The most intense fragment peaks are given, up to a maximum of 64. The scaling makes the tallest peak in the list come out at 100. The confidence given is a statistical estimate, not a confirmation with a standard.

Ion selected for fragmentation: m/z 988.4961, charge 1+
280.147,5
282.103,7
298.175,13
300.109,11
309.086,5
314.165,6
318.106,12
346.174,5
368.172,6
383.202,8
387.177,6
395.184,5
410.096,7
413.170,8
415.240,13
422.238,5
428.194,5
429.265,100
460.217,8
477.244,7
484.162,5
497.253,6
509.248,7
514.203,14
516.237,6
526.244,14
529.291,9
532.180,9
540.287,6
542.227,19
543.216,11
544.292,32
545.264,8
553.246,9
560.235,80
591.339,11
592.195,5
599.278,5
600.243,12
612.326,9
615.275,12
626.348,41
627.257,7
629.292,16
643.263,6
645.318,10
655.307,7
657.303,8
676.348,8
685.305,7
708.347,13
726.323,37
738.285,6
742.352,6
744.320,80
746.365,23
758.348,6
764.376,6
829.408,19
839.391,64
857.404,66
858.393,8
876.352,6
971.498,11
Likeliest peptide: IEAMDPSIL
Probability correct: 99%
Source protein: Vesicle-fusing ATPase (NSF, P46459); Residues: 152-160; Order taken from the database: I1-E2
Identified fragments: 429.265 y4, 544.292 y5, 746.365 y7, 314.165 b3, 560.235 b5, 657.303 b6, 744.320 b7, 857.404 b8, 542.227 b5-H2O, 726.323 b7-H2O, 839.391 b8-H2O, 629.292 a6, 829.408 a8, 298.175 int(PSI), 318.106 int(AMD), 858.393 b8 13C

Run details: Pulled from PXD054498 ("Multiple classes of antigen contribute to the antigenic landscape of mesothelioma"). Sampled organism(s): Homo sapiens. Experimental condition: material: pleural effusion cells; clinical group: epithelioid malignant pleural mesothelioma; extract: HLA class I peptides (W6/32 immunoprecipitation). Proteolytic digestion was not part of the sample preparation. Acquired on Bruker Daltonics timsTOF series.